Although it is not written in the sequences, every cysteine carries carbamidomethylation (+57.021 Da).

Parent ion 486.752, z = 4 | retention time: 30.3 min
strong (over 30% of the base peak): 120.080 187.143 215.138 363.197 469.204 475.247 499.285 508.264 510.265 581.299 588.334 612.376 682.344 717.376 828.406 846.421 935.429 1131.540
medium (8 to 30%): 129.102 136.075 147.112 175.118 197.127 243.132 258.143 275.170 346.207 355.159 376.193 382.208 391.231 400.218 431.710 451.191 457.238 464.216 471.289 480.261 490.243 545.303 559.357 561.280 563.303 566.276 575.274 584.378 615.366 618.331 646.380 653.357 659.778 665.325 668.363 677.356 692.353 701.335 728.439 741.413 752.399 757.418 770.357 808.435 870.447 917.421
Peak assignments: 175.118 (y1) | 363.197 (y3) | 510.265 (y4) | 581.299 (y5) | 682.344 (y6) | 215.138 (b2) | 665.325 (y6-17) | 197.127 (b2-18) | 566.276 (b10-18^2) | 187.143 (a2) | 451.191 (internal-TDHP) | 120.080 (F immonium)
Ranked matches:
- TIITDHPHSFITAFSTR (0.90)
Modifications: none | Formula: C88H134N24O26 | Theoretical neutral mass: 1942.9901 Da | Backbone bonds with an ion: 6 of 16 | Protein: Uncharacterized protein (PPAR00522_LOCUS1545, A0A7S0UQ57) | Residues: 143-159 | Neutral mass: 1942.979 Da | Order taken from the database: T1-I2, I3-I11, S15-T16

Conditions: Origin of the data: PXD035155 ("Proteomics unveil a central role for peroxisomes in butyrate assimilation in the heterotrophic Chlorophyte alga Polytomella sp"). Taxon: Polytomella sp. SAG 198.80. The sample: strain: SAG 198.80; material: cells; medium: HAP medium with acetate (1 gC/L); time: exponential growth phase. The peptides result from digestion with trypsin. Instrument for these spectra: Q Exactive HF.